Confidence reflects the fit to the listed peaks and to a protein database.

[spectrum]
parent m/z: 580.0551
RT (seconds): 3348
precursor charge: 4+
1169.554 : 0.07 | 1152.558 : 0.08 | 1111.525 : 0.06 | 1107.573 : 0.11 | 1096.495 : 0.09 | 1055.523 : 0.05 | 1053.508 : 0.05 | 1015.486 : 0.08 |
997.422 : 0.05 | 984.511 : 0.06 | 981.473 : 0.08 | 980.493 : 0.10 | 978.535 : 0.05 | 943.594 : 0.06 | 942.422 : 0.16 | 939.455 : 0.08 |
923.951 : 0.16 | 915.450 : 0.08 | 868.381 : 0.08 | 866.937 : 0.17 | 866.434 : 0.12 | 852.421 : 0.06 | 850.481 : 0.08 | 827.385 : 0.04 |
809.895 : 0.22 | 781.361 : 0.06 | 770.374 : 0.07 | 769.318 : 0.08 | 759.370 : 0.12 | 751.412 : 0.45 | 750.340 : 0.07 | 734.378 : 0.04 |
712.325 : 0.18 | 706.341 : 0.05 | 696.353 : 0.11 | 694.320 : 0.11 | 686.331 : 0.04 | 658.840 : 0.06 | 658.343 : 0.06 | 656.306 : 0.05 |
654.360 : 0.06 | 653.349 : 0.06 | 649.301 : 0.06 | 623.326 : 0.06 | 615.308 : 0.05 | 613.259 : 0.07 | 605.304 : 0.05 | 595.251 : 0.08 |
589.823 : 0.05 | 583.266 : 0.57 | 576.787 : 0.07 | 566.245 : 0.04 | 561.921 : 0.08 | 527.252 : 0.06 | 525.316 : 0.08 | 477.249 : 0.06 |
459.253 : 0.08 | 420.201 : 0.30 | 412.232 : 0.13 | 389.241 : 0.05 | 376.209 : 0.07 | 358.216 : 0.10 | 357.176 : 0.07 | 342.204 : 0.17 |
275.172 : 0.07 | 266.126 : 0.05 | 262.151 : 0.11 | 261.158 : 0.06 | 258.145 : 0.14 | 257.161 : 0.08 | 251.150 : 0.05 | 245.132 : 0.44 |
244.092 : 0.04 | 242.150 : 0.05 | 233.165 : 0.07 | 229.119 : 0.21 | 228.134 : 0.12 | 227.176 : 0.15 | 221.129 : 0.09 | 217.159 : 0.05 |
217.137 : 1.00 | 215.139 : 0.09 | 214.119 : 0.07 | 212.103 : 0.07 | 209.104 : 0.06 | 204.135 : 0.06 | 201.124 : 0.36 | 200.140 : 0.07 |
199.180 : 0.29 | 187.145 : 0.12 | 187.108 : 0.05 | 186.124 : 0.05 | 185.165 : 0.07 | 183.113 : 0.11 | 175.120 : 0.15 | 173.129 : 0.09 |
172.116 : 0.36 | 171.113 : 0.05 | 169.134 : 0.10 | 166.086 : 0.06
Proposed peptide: MIILDLTSDAHEQVPELHQK
Estimated confidence: 0.99
Calculated monoisotopic mass: 2316.1784 Da
Precursor mass error: +5.6 ppm
Intensity explained: 38%
Precursor neutral mass: 2316.191 Da
Stretches of unproven order: M1-I2, S8-D9, A10-H11, Q19-K20
Interpreted peaks: y_2+ +QK (275.172); y_3+ +H (412.232); y_4+ +L (525.316); y_5+ +E (654.360); y_6+ +P (751.412); y_6++ (376.209); y_7+ +V (850.481); y_8+ +Q (978.535); y_9+ +E (1107.573); y_11++ +AH (658.343); y_13++ +SD (759.370); y_14++ +T (809.895); y_15++ +L (866.434); y_16++ +D (923.951); y_17++ +L (980.493); b_2+ +MI (245.132); b_3+ +I (358.216); y_2-H2O+ (257.161); y_2-NH3+ (258.145); y_6-NH3+ (734.378); b_9-H2O+ (984.511); a_2+ (217.137); internal-ILD (342.204); internal-EQV (357.176); internal-PELH (477.249); internal-PELHQ (605.304); y_11++ isotope (658.840); y_15++ isotope (866.937)
Probably co-isolated: TEHGSTVVQNVNIDMIYGGMR, 4+, precursor 581.03. Ions: y_1+ (175.120); y_4+ (420.201); y_5+ (583.266); b_6+ (613.259); y_6+ (696.353); b_7+ (712.325); b_9+ (939.455); y_8+ (942.422)

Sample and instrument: Digestion enzyme: trypsin. Fragmentation = HCD.